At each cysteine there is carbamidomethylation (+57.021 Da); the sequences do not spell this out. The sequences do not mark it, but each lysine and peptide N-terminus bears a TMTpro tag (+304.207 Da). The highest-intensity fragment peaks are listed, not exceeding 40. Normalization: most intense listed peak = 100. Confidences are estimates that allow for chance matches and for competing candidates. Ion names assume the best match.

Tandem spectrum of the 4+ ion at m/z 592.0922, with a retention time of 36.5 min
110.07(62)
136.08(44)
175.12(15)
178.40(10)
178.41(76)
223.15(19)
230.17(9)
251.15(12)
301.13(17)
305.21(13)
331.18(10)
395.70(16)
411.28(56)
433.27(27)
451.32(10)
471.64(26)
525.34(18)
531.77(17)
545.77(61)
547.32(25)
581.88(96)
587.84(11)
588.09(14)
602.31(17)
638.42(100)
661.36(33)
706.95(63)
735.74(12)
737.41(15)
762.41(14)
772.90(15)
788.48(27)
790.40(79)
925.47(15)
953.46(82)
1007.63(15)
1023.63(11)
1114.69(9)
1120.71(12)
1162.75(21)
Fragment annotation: 175.12 y1 +R, 411.28 y4 2+ +IKT, 525.34 y6 2+ +LD, 1162.75 y7 +L, 581.88 y7 2+, 638.42 y8 2+ +I, 706.95 y9 2+ +H, 471.64 y9 3+, 788.48 y10 2+ +Y, 433.27 b1 +Q, 547.32 b2 +N, 661.36 b3 +N, 790.40 b4 +E, 953.46 b5 +Y, 545.77 b6 2+ +H, 602.31 b7 2+ +I, 772.90 b10 2+ +LLD, 762.41 a4, 925.47 a5, 587.84 parent-NH3 4+, 223.15 internal-HI-CO, 251.15 internal-HI, 301.13 internal-YH, 110.07 Imm-H, 136.08 Imm-Y, 305.21 tag ion, 588.09 parent-NH3 4+ M+1
Rank 1: QNNEYHILLDIKTR
Chance of being right: 0.99
Elemental formula: C93[13C]14H175N25[15N]4O30
Mass error: -0.6 ppm
Share of listed intensity explained: 81%
Bonds covered: 10 of 13
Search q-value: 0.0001
From protein: Keratin, type I cytoskeletal 20 (KRT20, P35900)
Protein positions: 349-362
Organism: Homo sapiens
Observed mass: 2364.340 Da

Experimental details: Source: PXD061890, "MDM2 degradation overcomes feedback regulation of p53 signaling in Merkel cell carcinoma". Organism: Homo sapiens. Digestion protease: trypsin. The instrument in this experiment was Orbitrap Fusion Lumos; ions were fragmented by HCD.